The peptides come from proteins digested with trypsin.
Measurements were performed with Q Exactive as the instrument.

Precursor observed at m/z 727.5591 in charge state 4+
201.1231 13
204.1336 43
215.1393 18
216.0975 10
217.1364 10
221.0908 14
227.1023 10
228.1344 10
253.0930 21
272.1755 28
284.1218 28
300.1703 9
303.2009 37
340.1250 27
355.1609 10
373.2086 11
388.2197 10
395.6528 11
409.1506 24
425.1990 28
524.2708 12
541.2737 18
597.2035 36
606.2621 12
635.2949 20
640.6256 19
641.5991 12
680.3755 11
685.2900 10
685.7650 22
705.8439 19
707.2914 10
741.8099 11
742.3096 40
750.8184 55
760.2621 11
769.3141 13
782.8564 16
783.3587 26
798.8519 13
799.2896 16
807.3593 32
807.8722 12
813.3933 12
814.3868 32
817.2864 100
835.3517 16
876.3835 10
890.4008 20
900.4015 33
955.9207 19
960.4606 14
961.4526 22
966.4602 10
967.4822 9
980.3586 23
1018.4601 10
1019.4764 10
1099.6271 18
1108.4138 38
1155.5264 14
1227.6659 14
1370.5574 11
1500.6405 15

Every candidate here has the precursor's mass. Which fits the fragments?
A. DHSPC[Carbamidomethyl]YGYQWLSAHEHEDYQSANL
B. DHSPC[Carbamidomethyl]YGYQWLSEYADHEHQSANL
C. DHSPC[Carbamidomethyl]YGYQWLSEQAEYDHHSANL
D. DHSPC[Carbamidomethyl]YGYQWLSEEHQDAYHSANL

DHSPC[Carbamidomethyl]YGYQWLSEEHQDAYHSANL, listed as D. The b and y ion matches total 14 for A, 14 for B, 15 for C and 18 for D.

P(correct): 0.99
Peaks accounted for:
m/z 817.2864: b7
m/z 750.8184: y13^2+
m/z 742.3096: y13-NH3^2+
m/z 1108.4138: b9
m/z 597.2035: b5
m/z 900.4015: y15^2+
m/z 807.3593: y14^2+
m/z 272.1755: WL-CO internal
m/z 340.1250: b3
m/z 409.1506: b7^2+
m/z 980.3586: b8
m/z 253.0930: b2
m/z 890.4008: y8
m/z 955.9207: y16-NH3^2+
m/z 541.2737: y5
m/z 799.2896: b7-H2O
m/z 835.3517: b20^3+
m/z 1500.6405: y13
m/z 221.0908: YG internal
m/z 1155.5264: y10
m/z 798.8519: y14-NH3^2+
m/z 201.1231: LS internal
m/z 760.2621: b6
m/z 741.8099: y13-H2O^2+
m/z 1018.4601: y9
m/z 707.2914: y12^2+
m/z 228.1344: y2-H2O
m/z 300.1703: WL internal